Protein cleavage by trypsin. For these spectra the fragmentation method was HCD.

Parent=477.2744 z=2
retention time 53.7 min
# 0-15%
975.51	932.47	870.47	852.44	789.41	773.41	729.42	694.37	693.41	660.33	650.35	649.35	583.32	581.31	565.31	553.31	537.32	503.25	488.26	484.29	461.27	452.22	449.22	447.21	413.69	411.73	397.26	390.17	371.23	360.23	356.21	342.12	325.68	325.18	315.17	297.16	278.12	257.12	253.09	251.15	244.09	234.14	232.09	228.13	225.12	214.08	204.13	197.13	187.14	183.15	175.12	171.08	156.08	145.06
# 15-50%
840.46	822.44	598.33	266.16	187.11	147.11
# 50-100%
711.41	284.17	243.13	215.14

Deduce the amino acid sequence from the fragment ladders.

Precursor m/z 477.2744, charge 2+, neutral mass 952.534 Da.

Reading the y ions from the C-terminus, with water plus a proton (19.018) as the start:
y1 147.11: +128.09 = K
y2 284.17: +137.06 = H
y3 397.26: +113.09 = L/I
y4 484.29: +87.03 = S
y5 598.33: +114.04 = N
y6 711.41: +113.08 = L/I
y7 840.46: +129.05 = E
End of the y ladder to MH+: 113.08 = L/I

b-ion ladder, read starting at the N-terminus, from a single proton (1.007):
b2 243.13: +242.12 = a gap, perhaps E + L/I, or K + N
b3 356.21: +113.08 = L/I

The match is the peptide LELNSLHK. Its calculated mass is 952.534 Da. Telling L from I takes more than these masses.

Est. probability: 99%
Fragment annotation: y1 (147.11), a2 (215.14), b2-H2O (225.12), internal LN (228.13), b2 (243.13), internal LH (251.15), y2-H2O (266.16), y2 (284.17), internal LNS-H2O (297.16), internal LNS (315.17), b3 (356.21), y3 (397.26), y7-H2O^2+ (411.73), internal NSLH (452.22), y4 (484.29), y5 (598.33), y6-H2O (693.41), y6 (711.41), y7-H2O (822.44), y7 (840.46)